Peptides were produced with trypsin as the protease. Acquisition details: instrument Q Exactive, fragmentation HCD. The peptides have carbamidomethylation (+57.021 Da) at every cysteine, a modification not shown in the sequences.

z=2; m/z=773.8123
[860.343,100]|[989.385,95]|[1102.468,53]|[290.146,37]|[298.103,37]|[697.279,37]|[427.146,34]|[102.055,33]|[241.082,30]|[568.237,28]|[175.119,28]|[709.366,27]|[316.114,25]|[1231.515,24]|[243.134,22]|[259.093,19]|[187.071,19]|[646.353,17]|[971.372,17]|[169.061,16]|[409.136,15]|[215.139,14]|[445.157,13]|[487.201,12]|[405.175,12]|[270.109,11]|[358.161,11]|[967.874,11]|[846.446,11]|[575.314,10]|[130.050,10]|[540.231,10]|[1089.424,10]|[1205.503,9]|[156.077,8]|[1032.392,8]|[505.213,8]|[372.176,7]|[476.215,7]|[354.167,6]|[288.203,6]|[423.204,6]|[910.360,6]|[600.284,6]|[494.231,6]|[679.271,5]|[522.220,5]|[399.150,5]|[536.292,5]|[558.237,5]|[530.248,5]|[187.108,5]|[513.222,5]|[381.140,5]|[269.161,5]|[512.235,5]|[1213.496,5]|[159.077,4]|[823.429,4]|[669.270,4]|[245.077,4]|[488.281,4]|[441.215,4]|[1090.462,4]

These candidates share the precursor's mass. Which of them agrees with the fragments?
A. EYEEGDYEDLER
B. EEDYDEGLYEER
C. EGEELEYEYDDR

Final answer: C, EGEELEYEYDDR. Matches among the b and y ions: 1 for A, 2 for B and 13 for C.

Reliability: confident
Identified fragments: y1 = 175.119 | y2 = 290.146 | y3 = 405.175 | y4 = 568.237 | y5 = 697.279 | y6 = 860.343 | y7 = 989.385 | y8 = 1102.468 | y9 = 1231.515 | b2 = 187.071 | b3 = 316.114 | b4 = 445.157 | b5 = 558.237 | y5-H2O = 679.271 | y7-H2O = 971.372 | y9-H2O = 1213.496 | b2-H2O = 169.061 | b3-H2O = 298.103 | b4-H2O = 427.146 | b5-H2O = 540.231 | b6-H2O = 669.270 | a1 = 102.055 | a2 = 159.077 | a5 = 530.248 | internal EL-CO = 215.139 | internal EE-H2O = 241.082 | internal EL = 243.134 | internal EE = 259.093 | internal EEL-H2O = 354.167 | internal EEL = 372.176